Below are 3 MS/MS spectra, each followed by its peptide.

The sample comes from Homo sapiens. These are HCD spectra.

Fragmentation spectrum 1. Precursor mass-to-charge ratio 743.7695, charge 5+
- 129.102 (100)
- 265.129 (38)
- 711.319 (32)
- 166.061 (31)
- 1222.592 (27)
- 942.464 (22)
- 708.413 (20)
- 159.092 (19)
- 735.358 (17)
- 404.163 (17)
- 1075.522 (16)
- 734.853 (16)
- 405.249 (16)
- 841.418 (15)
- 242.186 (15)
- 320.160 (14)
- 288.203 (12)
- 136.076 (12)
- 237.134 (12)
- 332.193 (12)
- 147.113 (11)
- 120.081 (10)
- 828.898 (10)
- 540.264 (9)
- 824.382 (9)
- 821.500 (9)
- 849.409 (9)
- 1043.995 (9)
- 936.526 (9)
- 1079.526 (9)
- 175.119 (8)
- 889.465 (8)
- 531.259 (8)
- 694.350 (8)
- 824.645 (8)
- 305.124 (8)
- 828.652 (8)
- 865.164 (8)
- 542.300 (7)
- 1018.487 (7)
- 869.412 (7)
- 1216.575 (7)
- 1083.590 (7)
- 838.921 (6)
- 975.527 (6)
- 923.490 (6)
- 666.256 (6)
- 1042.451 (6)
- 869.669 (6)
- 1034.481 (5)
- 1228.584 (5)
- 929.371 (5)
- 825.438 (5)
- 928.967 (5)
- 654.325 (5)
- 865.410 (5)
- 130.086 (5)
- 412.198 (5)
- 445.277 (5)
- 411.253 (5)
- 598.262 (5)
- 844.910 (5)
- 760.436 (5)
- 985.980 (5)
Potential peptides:
1. LKYPIEHGIITNWDDM[Oxidation]EKIWHHTFYNELR	0.90
Peak assignments: 175.119 y1, 288.203 y2, 694.350 y5, 841.418 y6, 942.464 y7, 1079.526 y8, 540.264 y8 2+, 1216.575 y9, 242.186 b2, 405.249 b3, 531.259 y8-H2O 2+, 120.081 F immonium, 136.076 Y immonium, 159.092 W immonium

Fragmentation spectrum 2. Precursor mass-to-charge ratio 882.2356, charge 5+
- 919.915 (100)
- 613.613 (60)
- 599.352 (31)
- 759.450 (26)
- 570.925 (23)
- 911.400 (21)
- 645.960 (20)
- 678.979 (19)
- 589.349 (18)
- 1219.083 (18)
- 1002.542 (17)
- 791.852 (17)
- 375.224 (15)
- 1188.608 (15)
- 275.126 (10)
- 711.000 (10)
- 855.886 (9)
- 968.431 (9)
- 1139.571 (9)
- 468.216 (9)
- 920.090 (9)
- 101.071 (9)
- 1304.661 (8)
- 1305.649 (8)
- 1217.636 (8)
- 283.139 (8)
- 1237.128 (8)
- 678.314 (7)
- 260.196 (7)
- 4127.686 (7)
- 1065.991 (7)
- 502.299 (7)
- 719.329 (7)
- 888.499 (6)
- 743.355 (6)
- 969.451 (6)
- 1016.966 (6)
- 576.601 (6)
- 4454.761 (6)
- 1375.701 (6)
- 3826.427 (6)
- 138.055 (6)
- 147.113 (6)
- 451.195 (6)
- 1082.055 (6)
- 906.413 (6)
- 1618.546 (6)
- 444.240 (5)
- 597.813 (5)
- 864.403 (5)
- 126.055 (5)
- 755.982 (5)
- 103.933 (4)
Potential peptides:
1. HHHQQQHHQQQQQQPPPPPIPANGQQASSQNEGLTIDLK	0.90
Peak assignments: 147.113 y1, 260.196 y2, 375.224 y3, 589.349 y5, 759.450 y7, 888.499 y8, 1002.542 y9, 1217.636 y11, 1304.661 y12, 1375.701 y13, 1139.571 y22 2+, 275.126 b2, 791.852 b12 2+, 855.886 b13 2+, 570.925 b13 3+, 919.915 b14 2+, 613.613 b14 3+, 968.431 b15 2+, 645.960 b15 3+, 1016.966 b16 2+, 678.314 b16 3+, 1219.083 b20 2+, 1082.055 y21-H2O 2+, 911.400 b14-NH3 2+, 283.139 int. PAN, 468.216 int. PANGQ, 502.299 int. PPPPI, 599.352 int. PPPPPI, 101.071 Q immonium

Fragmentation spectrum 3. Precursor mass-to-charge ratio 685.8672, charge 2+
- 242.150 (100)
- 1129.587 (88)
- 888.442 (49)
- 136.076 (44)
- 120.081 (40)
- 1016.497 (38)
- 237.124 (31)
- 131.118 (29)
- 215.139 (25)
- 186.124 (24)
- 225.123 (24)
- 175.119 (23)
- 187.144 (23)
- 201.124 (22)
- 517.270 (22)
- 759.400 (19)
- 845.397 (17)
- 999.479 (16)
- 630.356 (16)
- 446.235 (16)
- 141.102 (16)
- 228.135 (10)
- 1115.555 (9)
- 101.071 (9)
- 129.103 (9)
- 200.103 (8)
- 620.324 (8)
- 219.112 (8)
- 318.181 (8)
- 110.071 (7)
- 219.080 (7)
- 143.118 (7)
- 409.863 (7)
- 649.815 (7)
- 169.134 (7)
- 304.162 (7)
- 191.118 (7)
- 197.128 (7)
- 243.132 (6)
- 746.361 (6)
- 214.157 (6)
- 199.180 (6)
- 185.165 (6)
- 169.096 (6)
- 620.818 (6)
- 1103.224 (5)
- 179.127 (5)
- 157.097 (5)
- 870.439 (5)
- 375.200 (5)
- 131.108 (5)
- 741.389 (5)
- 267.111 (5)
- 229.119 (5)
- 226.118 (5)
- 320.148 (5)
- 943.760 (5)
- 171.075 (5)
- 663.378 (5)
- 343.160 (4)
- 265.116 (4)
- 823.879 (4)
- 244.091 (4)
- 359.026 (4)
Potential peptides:
1. IQLQEELAAAER	0.99
Peak assignments: 175.119 y1, 304.162 y2, 375.200 y3, 446.235 y4, 517.270 y5, 630.356 y6, 759.400 y7, 888.442 y8, 1016.497 y9, 1129.587 y10, 242.150 b2, 741.389 b6, 870.439 y8-H2O, 999.479 y9-NH3, 620.324 y11-H2O 2+, 620.818 y11-NH3 2+, 225.123 b2-NH3, 214.157 a2, 215.139 int. EL-CO, 243.132 int. EL, 343.160 int. AAAE, 101.071 Q immonium